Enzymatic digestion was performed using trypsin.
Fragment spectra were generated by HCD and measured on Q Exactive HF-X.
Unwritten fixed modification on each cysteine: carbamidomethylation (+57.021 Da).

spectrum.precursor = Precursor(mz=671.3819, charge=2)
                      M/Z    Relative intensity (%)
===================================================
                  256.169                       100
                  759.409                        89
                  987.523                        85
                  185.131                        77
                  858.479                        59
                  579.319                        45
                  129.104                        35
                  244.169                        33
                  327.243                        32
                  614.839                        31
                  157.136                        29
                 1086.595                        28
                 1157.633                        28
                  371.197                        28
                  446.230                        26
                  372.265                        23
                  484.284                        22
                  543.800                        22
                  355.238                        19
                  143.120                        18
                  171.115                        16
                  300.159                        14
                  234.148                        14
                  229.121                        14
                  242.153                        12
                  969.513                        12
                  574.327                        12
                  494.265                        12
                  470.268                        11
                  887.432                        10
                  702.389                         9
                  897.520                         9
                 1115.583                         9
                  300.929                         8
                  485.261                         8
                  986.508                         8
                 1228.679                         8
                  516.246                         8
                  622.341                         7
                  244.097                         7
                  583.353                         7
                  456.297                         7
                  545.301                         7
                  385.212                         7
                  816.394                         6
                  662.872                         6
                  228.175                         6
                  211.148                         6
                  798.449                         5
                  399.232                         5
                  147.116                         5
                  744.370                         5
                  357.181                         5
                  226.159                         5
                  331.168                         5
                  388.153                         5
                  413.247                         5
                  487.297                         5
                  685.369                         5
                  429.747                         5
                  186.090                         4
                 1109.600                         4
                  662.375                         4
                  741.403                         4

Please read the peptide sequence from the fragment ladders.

For the precursor at m/z 671.3819 in charge state 2+, the neutral mass is 1340.749 Da.

For the y series, read from the C-terminus and start from water plus a proton (19.018):
y1 147.116: +128.098 = K
y2 244.169: +97.053 = P
y3 372.265: +128.096 = K
y4 487.297: +115.032 = D
y5 574.327: +87.030 = S
y6 702.389: +128.062 = Q
y7 759.409: +57.020 = G
y8 858.479: +99.070 = V
y9 987.523: +129.044 = E
y10 1086.595: +99.072 = V
y11 1157.633: +71.038 = A
y12 1228.679: +71.046 = A
From: last y ion; to: whole peptide (MH+); difference: 113.08 = L/I

Series: b; read from: N-terminus; start: a proton (1.007):
b2 185.131: +184.124 = possibly A + L/I
b3 256.169: +71.038 = A
b4 355.238: +99.069 = V
b5 484.284: +129.046 = E
b6 583.353: +99.069 = V

Answer: the peptide is IAAVEVGQSDKPK, with calculated mass 1340.730 Da. The steps do not tell L from I, so the letters chosen there are not shown by the ladders.

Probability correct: 0.99
Labelled peaks:
147.116 → y1
244.169 → y2
372.265 → y3
487.297 → y4
574.327 → y5
702.389 → y6
759.409 → y7
858.479 → y8
429.747 → y8²⁺
987.523 → y9
494.265 → y9²⁺
1086.595 → y10
543.800 → y10²⁺
1157.633 → y11
579.319 → y11²⁺
1228.679 → y12
614.839 → y12²⁺
185.131 → b2
256.169 → b3
355.238 → b4
484.284 → b5
583.353 → b6
129.104 → y1-H2O
226.159 → y2-H2O
470.268 → y4-NH3
741.403 → y7-H2O
969.513 → y9-H2O
485.261 → y9-H2O²⁺
157.136 → a2
228.175 → a3
327.243 → a4
662.375 → parent-H2O²⁺
662.872 → parent-NH3²⁺
143.120 → internal AV-CO
171.115 → internal AV
186.090 → internal GQ
229.121 → internal VE
242.153 → internal AAV
300.159 → internal AVE
331.168 → internal SDK
371.197 → internal AAVE
385.212 → internal VEVG
388.153 → internal GQSD
399.232 → internal AVEV
Probably co-isolated: VKEEQAIVPDSK (2+), giving y2 234.148, y4 446.230, y5 545.301, b7 798.449, b8 897.520, b10 1109.600